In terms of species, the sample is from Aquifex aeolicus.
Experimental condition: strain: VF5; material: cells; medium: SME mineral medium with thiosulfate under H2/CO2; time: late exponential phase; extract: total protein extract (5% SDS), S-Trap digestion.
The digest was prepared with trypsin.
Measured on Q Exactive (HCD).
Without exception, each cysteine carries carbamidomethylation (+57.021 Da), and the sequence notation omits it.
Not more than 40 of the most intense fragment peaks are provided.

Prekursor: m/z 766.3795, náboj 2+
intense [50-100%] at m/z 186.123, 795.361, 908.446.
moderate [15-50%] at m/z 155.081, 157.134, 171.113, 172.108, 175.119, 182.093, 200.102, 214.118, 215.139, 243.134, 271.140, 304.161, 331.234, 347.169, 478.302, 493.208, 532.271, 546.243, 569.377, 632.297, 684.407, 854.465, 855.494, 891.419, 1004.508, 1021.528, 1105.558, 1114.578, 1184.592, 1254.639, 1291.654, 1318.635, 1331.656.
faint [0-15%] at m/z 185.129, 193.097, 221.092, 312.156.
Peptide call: NVGM[+15.9949]GSDYTLFALK, probable, 90%
Modified residues: oxidation on M4; Molecular formula: C68H106N16O22S; Precursor error: +3.7 ppm; Intensity explained: 28%; Backbone bonds with an ion: 6 of 13; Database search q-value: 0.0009; Observed mass: 1530.744 Da; Residues the ladder does not order: N1-V2, G5-D7, Y8-L10, A12-K14
Peak labels: 331.234 = y3 | 478.302 = y4 | 855.494 = y7 | 1114.578 = y10 | 1318.635 = y12 | 214.118 = b2 | 271.140 = b3 | 1254.639 = y12-CH4SO | 186.123 = a2